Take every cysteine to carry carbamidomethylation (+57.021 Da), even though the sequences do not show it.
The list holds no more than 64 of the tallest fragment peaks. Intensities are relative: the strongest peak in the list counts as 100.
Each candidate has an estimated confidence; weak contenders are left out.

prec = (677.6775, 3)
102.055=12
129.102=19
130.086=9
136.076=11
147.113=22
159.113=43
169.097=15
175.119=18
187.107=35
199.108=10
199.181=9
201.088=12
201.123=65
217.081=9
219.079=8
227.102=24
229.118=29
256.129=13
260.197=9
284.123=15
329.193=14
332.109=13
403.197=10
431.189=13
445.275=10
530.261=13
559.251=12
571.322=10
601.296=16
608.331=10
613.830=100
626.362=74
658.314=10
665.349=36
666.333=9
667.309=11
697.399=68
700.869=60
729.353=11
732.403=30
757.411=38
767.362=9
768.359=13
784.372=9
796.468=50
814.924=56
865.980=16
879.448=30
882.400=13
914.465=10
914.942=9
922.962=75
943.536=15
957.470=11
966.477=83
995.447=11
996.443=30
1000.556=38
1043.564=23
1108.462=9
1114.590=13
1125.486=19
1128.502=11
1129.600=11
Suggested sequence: VSSEDLANTAPVRMDNALK (0.99)
PTMs: none
Elemental formula: C84H143N25O31S
Precursor neutral mass: 2030.011 Da
Residues whose order the peaks leave open: T9-A10, P11-D15, N16-A17
Explained peaks:
m/z 966.477: y18^2
m/z 922.962: y17^2
m/z 700.869: y13^2
m/z 814.924: y15^2
m/z 159.113: a2
m/z 757.411: y14^2
m/z 665.349: y12^2
m/z 187.107: b2
m/z 879.448: y16^2
m/z 1043.564: y9
m/z 147.113: y1
m/z 129.102: y1-18
m/z 169.097: b2-18
m/z 332.109: internal-SED
m/z 256.129: b3-18
m/z 102.055: imm(E)
m/z 957.470: y18-18^2
m/z 445.275: y4
m/z 608.331: y11^2
m/z 130.086: y1-17
m/z 260.197: y2
Probably mixed in: GAPEGFVAPVTPGR [z=2] - y1 175.119, y3 329.193, b6 559.251, y6 626.362, y7 697.399, b8 729.353, y8 796.468, y9 943.536, y10 1000.556, y11 1129.600

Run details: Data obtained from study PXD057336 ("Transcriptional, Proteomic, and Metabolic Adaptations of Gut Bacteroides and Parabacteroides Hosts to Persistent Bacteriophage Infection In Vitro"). The peptides come from proteins digested with trypsin. Tandem mass spectra were obtained on Orbitrap Exploris 480 by means of HCD fragmentation.